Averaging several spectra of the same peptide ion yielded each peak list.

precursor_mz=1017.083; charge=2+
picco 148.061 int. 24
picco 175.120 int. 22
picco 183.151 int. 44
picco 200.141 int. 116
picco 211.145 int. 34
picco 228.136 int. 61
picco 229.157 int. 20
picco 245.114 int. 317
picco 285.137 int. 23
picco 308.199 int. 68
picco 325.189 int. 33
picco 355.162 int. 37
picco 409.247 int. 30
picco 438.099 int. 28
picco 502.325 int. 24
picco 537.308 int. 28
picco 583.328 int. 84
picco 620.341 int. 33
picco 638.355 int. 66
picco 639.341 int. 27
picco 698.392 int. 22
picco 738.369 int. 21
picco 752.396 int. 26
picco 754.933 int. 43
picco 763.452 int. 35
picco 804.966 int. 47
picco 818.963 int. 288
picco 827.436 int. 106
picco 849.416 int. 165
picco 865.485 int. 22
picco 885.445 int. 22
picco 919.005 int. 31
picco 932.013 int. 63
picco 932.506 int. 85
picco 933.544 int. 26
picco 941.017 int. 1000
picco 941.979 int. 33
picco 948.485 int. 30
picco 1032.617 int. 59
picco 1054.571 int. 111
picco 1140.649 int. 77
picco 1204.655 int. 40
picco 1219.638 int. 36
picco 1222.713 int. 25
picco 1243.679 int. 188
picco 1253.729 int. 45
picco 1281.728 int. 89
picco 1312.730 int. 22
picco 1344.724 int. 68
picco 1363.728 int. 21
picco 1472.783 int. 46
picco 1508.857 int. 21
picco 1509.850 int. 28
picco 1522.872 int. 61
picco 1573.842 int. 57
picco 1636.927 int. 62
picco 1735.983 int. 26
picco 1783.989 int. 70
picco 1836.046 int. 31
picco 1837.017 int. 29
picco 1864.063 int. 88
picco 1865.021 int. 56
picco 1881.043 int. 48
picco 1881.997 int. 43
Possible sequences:
* LLHFPITAPWQQVLLEK (90%)
Elemental formula: C99H153N23O23 | Explained intensity: 4% | Source protein: Phosphodiesterase YfcE (yfcE, P67095) | Taxon: Escherichia coli
Interpreted peaks: 502.325 (y4), 1140.649 (y9), 1312.730 (y11), 1522.872 (y13)

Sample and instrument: The sample was prepared from Escherichia coli. MS2 fragmentation method: HCD.